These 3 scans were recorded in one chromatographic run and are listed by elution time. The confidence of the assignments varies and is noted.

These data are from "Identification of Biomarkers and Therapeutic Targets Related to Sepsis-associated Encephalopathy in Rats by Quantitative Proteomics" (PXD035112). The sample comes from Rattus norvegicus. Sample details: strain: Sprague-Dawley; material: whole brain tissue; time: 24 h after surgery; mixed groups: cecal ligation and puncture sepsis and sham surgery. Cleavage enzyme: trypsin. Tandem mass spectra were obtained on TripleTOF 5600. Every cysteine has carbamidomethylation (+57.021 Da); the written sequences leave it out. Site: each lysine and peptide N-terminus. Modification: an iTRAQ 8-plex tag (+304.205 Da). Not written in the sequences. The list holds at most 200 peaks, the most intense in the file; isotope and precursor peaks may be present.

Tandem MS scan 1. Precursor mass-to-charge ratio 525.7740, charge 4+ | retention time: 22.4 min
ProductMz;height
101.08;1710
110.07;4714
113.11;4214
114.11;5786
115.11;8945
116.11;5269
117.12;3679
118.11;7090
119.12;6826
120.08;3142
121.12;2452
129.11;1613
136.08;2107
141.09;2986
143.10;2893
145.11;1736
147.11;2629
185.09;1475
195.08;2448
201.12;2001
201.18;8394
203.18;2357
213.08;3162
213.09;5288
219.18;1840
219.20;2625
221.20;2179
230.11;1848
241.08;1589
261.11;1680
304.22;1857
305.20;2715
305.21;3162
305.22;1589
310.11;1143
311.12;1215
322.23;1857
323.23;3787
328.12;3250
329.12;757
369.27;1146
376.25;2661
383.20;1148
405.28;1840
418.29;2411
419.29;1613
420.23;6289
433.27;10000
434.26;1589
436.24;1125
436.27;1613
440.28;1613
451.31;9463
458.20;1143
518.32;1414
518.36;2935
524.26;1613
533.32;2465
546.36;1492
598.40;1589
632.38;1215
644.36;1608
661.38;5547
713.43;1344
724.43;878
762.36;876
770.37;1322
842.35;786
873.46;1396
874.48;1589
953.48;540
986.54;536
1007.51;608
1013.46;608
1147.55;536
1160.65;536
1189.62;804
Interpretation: QIDPDLGSQEDFK, 85%
Modifications: only the fixed ones; Elemental formula: C78[13C]14H146N22[15N]2O31; Species: Rattus norvegicus; Order not shown by the fragments: P4-D5, G7-D11
Annotated peaks:
y1	451.31
y2	598.40
b1	433.27
b2	546.36
b3	661.38
b5	873.46
b6	986.54
y5-NH3	953.48
b3-NH3	644.36
a1	405.28
a2	518.36
intact tag	305.21
reporter ion	113.11
reporter ion	114.11
reporter ion	115.11
reporter ion	116.11
reporter ion	117.12
reporter ion	118.11
reporter ion	119.12
reporter ion	121.12

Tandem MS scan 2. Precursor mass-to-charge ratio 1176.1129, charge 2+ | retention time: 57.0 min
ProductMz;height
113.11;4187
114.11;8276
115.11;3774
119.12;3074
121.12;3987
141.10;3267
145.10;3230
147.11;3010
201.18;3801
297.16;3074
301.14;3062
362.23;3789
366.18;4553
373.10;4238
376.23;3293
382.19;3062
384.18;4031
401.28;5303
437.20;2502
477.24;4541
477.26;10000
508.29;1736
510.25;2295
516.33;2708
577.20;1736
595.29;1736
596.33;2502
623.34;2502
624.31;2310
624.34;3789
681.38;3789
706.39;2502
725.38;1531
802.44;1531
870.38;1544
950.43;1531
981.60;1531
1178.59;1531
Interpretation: GDFTIPCDCAPPLSDLLR, 40%
Annotated peaks:
y3	401.28
b1	362.23
b2	477.26
b4	725.38
a3	596.33
int PPLSD	510.25
int PPLSDL	623.34
reporter ion	113.11
reporter ion	114.11
reporter ion	115.11
reporter ion	119.12
reporter ion	121.12

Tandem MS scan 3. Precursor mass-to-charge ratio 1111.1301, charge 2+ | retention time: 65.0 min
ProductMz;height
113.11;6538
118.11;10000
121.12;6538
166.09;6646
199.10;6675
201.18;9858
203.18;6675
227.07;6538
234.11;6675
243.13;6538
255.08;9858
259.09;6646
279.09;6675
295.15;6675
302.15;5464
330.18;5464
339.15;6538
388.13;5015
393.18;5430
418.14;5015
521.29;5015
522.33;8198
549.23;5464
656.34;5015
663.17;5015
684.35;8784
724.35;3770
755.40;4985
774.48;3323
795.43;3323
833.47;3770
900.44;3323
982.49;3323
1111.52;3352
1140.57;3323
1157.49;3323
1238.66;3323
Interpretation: no reliable match